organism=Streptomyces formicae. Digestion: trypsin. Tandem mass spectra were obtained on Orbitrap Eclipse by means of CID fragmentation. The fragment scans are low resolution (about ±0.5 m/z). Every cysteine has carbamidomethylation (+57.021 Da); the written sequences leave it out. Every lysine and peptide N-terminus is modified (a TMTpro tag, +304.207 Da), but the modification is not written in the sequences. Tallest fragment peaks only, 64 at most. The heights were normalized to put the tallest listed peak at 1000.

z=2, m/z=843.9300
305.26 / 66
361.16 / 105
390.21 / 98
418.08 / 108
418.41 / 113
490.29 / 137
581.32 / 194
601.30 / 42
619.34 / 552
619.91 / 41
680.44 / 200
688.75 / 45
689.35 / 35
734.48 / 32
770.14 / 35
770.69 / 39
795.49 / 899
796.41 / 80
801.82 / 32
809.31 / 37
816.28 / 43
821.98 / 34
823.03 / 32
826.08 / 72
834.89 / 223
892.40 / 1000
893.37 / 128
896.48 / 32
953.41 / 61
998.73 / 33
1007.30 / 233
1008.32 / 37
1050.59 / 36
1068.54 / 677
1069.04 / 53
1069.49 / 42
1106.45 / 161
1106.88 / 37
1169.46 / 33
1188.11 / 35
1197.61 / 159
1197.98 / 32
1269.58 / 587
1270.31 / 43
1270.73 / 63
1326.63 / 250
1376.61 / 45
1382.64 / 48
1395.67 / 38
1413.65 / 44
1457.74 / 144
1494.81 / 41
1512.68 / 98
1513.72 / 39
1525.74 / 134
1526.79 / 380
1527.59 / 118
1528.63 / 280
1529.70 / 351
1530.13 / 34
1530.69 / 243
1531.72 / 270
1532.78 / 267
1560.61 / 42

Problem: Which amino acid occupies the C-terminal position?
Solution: R, arginine.

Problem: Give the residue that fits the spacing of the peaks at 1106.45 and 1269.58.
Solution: Delta = 163.13; match: tyrosine (Y) (residue mass 163.06).

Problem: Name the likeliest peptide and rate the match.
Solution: LYVDTGDEESVR (almost certain, 99%)

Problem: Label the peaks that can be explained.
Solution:
361.16 y3+
490.29 y4+
619.34 y5+
734.48 y6+
892.40 y8+
1007.30 y9+
1106.45 y10+
1269.58 y11+
418.41 b1+
581.32 b2+
680.44 b3+
795.49 b4+
896.48 b5+
953.41 b6+
1068.54 b7+
1197.61 b8+
1326.63 b9+
1413.65 b10+
1512.68 b11+
601.30 y5-H2O+
1050.59 b7-H2O+
1395.67 b10-H2O+
1494.81 b11-H2O+
390.21 a1+
834.89 prec-H2O++
796.41 b4+ isotope
893.37 y8+ isotope
1008.32 y9+ isotope
1513.72 b11+ isotope

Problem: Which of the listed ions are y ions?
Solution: y3, y4, y5, y6, y8, y9, y10 and y11.

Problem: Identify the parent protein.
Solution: Serine/threonine protein phosphatase (KY5_6116, A0A291QI31), residues 726 to 737.